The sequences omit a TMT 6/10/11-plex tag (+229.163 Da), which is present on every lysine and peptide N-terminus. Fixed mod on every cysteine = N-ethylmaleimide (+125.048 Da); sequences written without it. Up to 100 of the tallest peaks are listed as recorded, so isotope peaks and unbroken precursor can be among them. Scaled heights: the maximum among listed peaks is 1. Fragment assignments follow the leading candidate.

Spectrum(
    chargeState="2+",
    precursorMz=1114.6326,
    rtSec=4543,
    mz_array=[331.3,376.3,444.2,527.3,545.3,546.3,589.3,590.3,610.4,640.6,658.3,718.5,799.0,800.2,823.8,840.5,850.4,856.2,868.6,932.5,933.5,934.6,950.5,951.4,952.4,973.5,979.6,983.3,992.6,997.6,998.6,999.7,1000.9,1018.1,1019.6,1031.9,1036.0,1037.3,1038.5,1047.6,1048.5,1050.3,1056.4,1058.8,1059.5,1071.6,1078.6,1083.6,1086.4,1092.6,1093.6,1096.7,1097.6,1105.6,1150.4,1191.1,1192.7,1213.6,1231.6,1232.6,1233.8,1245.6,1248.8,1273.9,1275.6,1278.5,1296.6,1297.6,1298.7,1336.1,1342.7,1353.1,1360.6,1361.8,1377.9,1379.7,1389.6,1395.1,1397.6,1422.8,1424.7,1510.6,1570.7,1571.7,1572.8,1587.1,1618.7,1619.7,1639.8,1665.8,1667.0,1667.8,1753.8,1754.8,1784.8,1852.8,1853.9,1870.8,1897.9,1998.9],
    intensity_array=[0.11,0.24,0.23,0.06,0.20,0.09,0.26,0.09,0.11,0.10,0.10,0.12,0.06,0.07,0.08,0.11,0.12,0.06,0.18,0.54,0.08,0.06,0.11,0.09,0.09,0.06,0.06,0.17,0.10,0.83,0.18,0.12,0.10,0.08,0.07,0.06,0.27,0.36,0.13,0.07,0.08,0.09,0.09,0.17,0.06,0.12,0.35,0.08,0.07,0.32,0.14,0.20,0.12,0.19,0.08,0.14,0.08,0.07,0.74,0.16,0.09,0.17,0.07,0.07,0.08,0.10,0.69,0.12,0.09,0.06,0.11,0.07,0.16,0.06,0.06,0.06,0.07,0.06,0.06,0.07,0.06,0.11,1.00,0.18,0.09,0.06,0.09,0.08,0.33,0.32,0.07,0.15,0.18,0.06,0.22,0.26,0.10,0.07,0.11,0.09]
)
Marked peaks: y1 +K (376.3); y3 +NV (589.3); y6 +TIE (932.5); y7 +D (1047.6); y9 +PS (1231.6); y10 +E (1360.6); y12 +E(-18.01)V (1570.7); y14 +TL (1784.8); y15 +I (1897.9); b2 +TI (444.2); b3 +T (545.3); b4 +L (658.3); b6 +E(-18.01)V (868.6); b7 +E (997.6); b10 +PSD (1296.6); b11 +T (1397.6); b12 +I (1510.6); b13 +E (1639.8); b14 +N (1753.8); b15 +V (1852.8); y9-H2O (1213.6); y10-H2O (1342.7); y13-H2O (1665.8); b3-H2O (527.3); b6-H2O (850.4); b7-H2O (979.6); b10-H2O (1278.5); b11-H2O (1379.7); a6 (840.5); precursor-H2O++ (1105.6); b3 M+1 (546.3); y3 M+1 (590.3); y6 M+1 (933.5); b7 M+1 (998.6); y9 M+1 (1232.6); b10 M+1 (1297.6); y10 M+1 (1361.8); y12 M+1 (1571.7); y13-H2O M+1 (1667.0); b14 M+1 (1754.8); b15 M+1 (1853.9)
Likeliest peptide: TITLE(-18.01)VEPSDTIENVK (medium)

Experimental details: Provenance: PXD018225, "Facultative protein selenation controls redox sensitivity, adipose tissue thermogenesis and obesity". Sample organism: Mus musculus. Digestion was done with trypsin. Measured on LTQ Orbitrap Velos (CID). Fragment tolerance: 0.5 m/z.